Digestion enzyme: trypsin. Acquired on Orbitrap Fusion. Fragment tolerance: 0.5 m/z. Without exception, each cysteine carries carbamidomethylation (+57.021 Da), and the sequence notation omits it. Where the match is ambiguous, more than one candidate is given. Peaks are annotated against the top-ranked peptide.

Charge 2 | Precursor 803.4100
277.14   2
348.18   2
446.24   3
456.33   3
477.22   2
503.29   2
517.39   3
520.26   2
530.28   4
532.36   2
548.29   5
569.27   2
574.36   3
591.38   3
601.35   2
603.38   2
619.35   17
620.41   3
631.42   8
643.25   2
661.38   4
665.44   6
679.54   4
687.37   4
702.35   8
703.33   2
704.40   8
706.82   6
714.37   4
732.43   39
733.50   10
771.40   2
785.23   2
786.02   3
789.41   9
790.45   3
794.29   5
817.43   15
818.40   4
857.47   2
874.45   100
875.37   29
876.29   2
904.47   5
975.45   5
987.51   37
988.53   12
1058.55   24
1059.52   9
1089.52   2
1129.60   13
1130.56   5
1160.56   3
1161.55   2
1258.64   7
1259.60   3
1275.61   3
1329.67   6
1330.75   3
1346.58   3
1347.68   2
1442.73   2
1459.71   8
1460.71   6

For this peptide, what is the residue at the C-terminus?
Lysine [K].

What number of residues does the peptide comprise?
Residues: 16.

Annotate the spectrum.
y9 874.45
b7 732.43
y10 987.51
y9 isotope 875.37
y11 1058.55
b6 619.35
y8 817.43
y12 1129.60
y10 isotope 988.53
b7 isotope 733.50
b8 789.41
y11 isotope 1059.52
b15 1459.71
y7 702.35
y6 631.42
a7 704.40
y14(2+) 665.44
b15 isotope 1460.71
b5 548.29
b9 904.47
y12 isotope 1130.56
b10 975.45
y8 isotope 818.40
b7-H2O 714.37
b5-H2O 530.28
b6 isotope 620.41
b13 1275.61
y4 446.24
b12 1160.56
y5 517.39
a6 591.38
b14 1346.58
b8 isotope 790.45
b4 477.22
b8-H2O 771.40
b11 1089.52
b2 277.14
y7 isotope 703.33
b14 isotope 1347.68
a5 520.26
b6-H2O 601.35
b12 isotope 1161.55
b3 348.18
y9-NH3 857.47

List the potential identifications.
YLAEAALGDANADAIK (99%)

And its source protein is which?
Ribulose bisphosphate carboxylase/oxygenase activase, chloroplastic (KP509_12G094700, A0A8T2TRY8), residues 420 to 435; number of other genes with the same peptide: 1.

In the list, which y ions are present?
y4, y5, y6, y7, y8, y9, y10, y11, y12 and y14.

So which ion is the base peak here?
mz=874.45; ion=y9; description=the last 9 residues (GDANADAIK), charge 1+